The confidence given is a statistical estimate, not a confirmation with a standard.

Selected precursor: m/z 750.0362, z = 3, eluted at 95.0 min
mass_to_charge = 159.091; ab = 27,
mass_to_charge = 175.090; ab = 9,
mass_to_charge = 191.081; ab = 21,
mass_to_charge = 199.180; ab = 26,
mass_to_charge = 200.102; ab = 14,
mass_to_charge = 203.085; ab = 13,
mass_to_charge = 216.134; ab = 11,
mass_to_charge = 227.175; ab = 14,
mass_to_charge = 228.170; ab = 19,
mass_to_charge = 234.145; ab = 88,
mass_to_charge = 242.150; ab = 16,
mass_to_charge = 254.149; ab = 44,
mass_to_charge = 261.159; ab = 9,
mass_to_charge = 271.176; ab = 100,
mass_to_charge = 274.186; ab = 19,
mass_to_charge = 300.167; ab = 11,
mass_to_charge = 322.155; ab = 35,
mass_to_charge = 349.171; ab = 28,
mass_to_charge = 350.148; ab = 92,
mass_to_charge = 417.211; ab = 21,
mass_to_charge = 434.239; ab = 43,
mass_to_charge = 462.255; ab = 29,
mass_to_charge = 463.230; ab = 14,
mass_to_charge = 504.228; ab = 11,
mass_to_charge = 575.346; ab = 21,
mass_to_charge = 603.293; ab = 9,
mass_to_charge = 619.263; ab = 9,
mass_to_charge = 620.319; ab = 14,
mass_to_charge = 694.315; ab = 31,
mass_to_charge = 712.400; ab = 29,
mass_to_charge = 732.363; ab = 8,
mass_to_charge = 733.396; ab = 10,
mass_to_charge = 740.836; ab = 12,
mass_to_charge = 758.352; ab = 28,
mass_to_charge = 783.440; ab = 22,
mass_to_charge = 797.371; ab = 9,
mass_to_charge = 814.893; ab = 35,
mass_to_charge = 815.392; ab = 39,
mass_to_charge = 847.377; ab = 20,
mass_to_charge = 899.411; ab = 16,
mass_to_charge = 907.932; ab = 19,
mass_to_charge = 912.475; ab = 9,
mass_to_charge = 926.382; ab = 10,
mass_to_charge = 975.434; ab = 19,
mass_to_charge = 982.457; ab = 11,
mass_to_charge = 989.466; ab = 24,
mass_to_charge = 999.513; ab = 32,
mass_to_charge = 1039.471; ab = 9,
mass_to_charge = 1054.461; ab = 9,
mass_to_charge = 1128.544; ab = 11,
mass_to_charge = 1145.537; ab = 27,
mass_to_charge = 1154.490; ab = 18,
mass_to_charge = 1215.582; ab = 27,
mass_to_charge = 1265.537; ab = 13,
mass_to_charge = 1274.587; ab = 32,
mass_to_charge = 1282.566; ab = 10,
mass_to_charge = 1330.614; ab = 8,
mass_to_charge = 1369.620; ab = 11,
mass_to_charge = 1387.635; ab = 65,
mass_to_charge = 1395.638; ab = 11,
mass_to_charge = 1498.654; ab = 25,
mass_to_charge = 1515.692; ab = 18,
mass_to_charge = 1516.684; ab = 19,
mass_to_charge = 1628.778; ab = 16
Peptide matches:
1) [Carbamyl]-VKYWIQGDSESEAHLLDSK | 99%
Chemical formula: C99H150N26O34
Mass error: +2.7 ppm
Share of listed intensity explained: 76%
Cleavages seen: 16 of 18
Organism: Homo sapiens
Peak identities: W immonium 159.09, y3++ 175.09, LL-CO internal 199.18, y2-H2O 216.13, LL internal 227.18, y2 234.15, IQ internal 242.15, b2-NH3 254.15, b2 271.18, YW-CO internal 322.16, y3 349.17, YW internal 350.15, b3-NH3 417.21, b3 434.24, y4 462.26, y5 575.35, b4-NH3 603.29, b4 620.32, y13++ 694.32, y6 712.40, b5 733.40, y14++ 758.35, y7 783.44, y15++ 814.89, y15++ 13C 815.39, y16-NH3++ 899.41, y16++ 907.93, y8 912.48, y17++ 989.47, y9 999.51, y10 1128.54, y11 1215.58, y12 1330.61, y13-H2O 1369.62, y13 1387.64, y14-NH3 1498.65, y14 1515.69, y14 13C 1516.68, y15 1628.78

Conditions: The analysed material came from Homo sapiens. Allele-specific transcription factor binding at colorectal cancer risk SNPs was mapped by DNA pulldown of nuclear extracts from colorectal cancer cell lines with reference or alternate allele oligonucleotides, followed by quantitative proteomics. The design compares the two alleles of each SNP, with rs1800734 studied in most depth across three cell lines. Conditions of this sample: strain: LoVo. The proteins had been digested by trypsin. Fragmentation was carried out by HCD.